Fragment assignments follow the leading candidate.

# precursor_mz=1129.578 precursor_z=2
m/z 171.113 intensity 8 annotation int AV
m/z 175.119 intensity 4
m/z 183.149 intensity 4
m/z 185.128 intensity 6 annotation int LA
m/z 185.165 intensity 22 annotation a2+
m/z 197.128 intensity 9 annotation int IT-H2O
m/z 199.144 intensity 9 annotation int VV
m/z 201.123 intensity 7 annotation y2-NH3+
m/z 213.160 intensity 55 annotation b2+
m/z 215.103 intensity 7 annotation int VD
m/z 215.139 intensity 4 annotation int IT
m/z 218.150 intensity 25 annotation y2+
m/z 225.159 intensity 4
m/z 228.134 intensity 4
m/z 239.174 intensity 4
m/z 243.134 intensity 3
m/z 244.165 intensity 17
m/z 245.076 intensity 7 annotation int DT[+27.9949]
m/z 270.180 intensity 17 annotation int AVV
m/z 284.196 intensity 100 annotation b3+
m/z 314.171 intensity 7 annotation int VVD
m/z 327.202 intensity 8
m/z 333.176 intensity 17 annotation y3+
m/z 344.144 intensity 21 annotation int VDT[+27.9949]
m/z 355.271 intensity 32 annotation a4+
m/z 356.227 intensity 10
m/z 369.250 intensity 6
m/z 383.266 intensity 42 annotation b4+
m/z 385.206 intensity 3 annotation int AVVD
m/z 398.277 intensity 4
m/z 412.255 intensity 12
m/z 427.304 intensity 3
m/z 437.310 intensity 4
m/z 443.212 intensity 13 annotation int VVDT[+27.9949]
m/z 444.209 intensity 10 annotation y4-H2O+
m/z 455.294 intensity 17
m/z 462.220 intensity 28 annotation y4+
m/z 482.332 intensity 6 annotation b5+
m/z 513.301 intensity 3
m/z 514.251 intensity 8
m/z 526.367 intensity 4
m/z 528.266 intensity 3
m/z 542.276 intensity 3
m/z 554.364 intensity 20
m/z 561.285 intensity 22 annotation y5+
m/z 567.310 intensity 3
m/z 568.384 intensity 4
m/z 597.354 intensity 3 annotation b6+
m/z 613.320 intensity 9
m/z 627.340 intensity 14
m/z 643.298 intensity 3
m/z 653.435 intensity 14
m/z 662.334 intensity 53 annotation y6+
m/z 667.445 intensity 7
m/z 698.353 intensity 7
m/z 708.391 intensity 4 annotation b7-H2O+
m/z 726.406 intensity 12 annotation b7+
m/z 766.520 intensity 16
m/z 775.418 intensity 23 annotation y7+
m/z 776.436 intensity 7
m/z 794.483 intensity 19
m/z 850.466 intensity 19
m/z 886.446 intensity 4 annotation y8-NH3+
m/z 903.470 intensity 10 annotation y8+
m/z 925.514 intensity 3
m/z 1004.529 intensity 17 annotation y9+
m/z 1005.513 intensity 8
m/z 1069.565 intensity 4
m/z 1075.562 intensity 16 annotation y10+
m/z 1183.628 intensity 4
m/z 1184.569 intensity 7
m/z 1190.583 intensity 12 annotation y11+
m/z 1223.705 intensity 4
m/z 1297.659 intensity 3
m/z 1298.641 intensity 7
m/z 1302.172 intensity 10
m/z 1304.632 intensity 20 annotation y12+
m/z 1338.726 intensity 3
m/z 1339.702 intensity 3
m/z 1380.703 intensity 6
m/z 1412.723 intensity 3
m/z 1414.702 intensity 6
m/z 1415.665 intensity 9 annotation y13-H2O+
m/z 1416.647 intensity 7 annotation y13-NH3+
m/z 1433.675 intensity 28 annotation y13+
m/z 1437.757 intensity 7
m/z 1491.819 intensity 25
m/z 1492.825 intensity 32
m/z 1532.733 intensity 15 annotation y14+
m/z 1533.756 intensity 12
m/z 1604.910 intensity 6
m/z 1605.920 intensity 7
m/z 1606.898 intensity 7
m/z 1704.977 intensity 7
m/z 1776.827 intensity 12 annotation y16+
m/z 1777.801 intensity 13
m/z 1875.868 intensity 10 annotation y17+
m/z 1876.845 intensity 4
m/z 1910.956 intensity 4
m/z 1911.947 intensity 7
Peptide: VLAVVDT[+27.9949]VENDATQITVEDAK
How sure: 0.90
Lower-ranked matches: n/a
PTMs: formylation on T7 | Molecular formula: C96H160N24O38 | Bonds covered: 18 of 20 | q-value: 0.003 | Source protein: Transcription termination/antitermination protein NusA (nusA, N0BCN7) | Residues: 69-89 | Order taken from the database: V1-L2, A20-K21

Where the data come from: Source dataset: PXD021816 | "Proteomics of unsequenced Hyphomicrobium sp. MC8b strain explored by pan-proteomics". The sample comes from Hyphomicrobium sp. MC8b. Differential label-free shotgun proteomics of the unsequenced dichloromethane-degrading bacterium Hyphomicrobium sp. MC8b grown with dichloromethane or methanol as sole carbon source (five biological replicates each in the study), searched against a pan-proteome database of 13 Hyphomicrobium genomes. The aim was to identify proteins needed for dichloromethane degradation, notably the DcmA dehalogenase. Experimental condition: strain: MC8b; material: cells; medium: mineral minimal medium; time: exponential phase; genome: PRJEB40967. Proteins were digested with trypsin. The instrument used was Q Exactive HF.